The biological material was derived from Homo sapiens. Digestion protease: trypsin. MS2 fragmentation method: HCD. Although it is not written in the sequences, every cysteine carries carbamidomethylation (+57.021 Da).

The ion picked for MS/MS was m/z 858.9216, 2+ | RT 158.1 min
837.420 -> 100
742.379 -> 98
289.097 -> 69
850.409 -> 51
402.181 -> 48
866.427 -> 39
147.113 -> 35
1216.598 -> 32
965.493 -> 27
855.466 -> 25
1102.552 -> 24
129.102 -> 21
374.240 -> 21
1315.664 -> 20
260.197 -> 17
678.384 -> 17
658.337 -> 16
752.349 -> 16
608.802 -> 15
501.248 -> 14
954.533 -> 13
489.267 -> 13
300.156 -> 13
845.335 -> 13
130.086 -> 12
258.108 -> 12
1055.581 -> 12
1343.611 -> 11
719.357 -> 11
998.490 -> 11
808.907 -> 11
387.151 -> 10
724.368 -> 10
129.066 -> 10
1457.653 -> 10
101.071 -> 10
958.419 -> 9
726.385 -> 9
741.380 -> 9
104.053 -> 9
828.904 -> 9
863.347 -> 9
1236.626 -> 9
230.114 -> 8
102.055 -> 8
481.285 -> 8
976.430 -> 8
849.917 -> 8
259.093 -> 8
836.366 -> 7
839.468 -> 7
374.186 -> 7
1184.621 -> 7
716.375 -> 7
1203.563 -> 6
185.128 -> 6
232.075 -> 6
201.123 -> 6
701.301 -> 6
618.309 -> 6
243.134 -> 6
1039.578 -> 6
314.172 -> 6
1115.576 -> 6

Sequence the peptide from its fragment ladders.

The neutral mass of the precursor (m/z 858.9216, 2+) is 1715.829 Da.

Starting from water plus a proton (19.018), the y series reads from the C-terminus:
y1 147.113: +128.095 = K
y2 260.197: +113.084 = L/I
y3 374.240: +114.043 = N
y4 489.267: +115.027 = D
y5 618.309: +129.042 = E
y6 719.357: +101.048 = T
y7 866.427: +147.070 = F
y8 965.493: +99.066 = V
y9 1102.552: +137.059 = H
y10 1216.598: +114.046 = N
y11 1315.664: +99.066 = V
From the final y ion to the full peptide (MH+): 401.17 = a gap, not read here

b series from the N-terminal end, starting value H+ (1.007):
b2 232.075: +231.068 = a gap (could be A + C(+57.02), in either order)
b3 289.097: +57.022 = G
b4 402.181: +113.084 = L/I
b5 501.248: +99.067 = V
b7 752.349: +251.101 = a gap (could be H + N, in either order)
b9 998.490: +246.141 = a gap (could be F + V, in either order)
b(n) 1343.611: +345.121 = a gap, not read here
b(n) 1457.653: +114.042 = N
Delta (MH+ - H2O - last b): 241.17 = a gap (could be K + L/I, in either order)

Reading, N- to C-terminus: [231.068]GLVNHVFTEDNLK (unresolved stretches are given as masses). I and L are not distinguished.

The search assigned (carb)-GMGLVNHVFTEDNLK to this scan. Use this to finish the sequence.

(carb)-GM accounts for the 231.068 gap (calc. 231.068).
Whole peptide: calculated 1715.830 Da, measured 1715.829.

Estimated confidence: 99%
Peaks accounted for:
* 289.10 = b3
* 850.41 = precursor-NH3(2+)
* 402.18 = b4
* 866.43 = y7
* 147.11 = y1
* 1216.60 = y10
* 965.49 = y8
* 1102.55 = y9
* 129.10 = y1-H2O
* 374.24 = y3
* 1315.66 = y11
* 260.20 = y2
* 658.34 = y11(2+)
* 752.35 = b7
* 608.80 = y10(2+)
* 501.25 = b5
* 489.27 = y4
* 130.09 = y1-NH3
* 1343.61 = b12
* 719.36 = y6
* 998.49 = b9
* 808.91 = y14(2+)
* 1457.65 = b13
* 104.05 = M immonium
* 102.06 = E immonium
* 849.92 = precursor-H2O(2+)
* 374.19 = a4
* 232.08 = b2
* 618.31 = y5